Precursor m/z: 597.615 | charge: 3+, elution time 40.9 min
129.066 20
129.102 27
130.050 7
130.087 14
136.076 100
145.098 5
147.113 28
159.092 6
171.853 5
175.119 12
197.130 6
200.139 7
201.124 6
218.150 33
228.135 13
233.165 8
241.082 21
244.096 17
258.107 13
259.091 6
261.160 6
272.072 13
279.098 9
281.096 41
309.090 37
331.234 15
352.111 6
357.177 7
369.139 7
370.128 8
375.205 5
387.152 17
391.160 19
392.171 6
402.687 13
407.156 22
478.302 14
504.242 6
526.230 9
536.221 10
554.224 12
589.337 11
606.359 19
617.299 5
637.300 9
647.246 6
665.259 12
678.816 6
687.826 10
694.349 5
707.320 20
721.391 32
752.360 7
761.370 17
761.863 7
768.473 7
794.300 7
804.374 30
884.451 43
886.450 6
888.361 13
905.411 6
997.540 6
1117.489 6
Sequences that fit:
  C(+57.02)FVQ(+0.98)EEIYDQFIAK	0.40
  another sequence or form	0.60
Peak annotations:
| m/z | ion |
|---|---|
| 147.113 | y1 |
| 218.150 | y2 |
| 331.234 | y3 |
| 478.302 | y4 |
| 606.359 | y5 |
| 721.391 | y6 |
| 884.451 | y7 |
| 997.540 | y8 |
| 536.221 | b4 |
| 665.259 | b5 |
| 794.300 | b6 |
| 129.102 | y1-H2O |
| 130.087 | y1-NH3 |
| 200.139 | y2-H2O |
| 201.124 | y2-NH3 |
| 589.337 | y5-NH3 |
| 647.246 | b5-H2O |
| 391.160 | int DQF |
| 407.156 | int YDQ |
| 504.242 | int DQFI |
| 554.224 | int YDQF |
| 136.076 | imm(Y) |

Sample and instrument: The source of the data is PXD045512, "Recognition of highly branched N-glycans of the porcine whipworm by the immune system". Sample organism: Trichuris suis. The proteins were cleaved with trypsin. Instrument = Q Exactive.